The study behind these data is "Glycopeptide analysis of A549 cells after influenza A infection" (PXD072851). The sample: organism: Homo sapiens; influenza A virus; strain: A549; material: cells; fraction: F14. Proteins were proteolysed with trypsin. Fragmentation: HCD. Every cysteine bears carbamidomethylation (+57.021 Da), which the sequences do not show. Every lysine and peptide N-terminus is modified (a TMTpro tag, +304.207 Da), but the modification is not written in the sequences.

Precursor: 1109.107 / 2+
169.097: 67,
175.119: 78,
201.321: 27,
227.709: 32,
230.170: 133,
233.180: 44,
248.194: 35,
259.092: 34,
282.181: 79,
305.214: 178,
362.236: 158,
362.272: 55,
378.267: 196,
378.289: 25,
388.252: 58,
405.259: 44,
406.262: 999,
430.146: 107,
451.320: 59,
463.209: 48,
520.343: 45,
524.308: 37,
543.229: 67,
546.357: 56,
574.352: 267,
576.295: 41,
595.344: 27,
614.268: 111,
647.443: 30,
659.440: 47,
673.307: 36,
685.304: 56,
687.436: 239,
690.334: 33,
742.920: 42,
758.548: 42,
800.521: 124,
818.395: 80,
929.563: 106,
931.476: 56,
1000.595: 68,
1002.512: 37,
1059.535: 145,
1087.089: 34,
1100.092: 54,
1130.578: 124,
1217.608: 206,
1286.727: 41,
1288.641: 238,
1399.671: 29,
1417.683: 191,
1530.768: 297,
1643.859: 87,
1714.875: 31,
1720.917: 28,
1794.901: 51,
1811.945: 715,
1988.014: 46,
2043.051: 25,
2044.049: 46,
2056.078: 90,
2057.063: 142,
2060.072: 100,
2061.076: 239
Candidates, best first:
1. TPAILEASAGAIQNLCAGR [very strong, 99%]
Formula: C88[13C]7H162N26[15N]2O30S | Calculated monoisotopic mass: 2216.1908 Da | Bond coverage: 15 of 18 | Protein match: Catenin delta-1 (CTNND1, O60716) | Organism: Homo sapiens | Precursor neutral mass: 2216.199 Da | Order not shown by the fragments: P2-A3, C16-G18
Peak assignments: {"169.097": "int PA", "175.119": "y1", "282.181": "int PAI", "305.214": "tag ion", "378.267": "a1", "406.262": "b1", "463.209": "y4", "524.308": "int PAILE", "546.357": "a3", "574.352": "b3", "576.295": "y5", "595.344": "int PAILEA", "659.440": "a4", "673.307": "y6-NH3", "687.436": "b4", "690.334": "y6", "800.521": "b5", "818.395": "y7", "929.563": "b6", "931.476": "y8", "1000.595": "b7", "1002.512": "y9", "1059.535": "y10", "1100.092": "prec-H2O++", "1130.578": "y11", "1217.608": "y12", "1286.727": "b11", "1288.641": "y13", "1399.671": "y14-H2O", "1417.683": "y14", "1530.768": "y15", "1643.859": "y16", "1811.945": "y18"}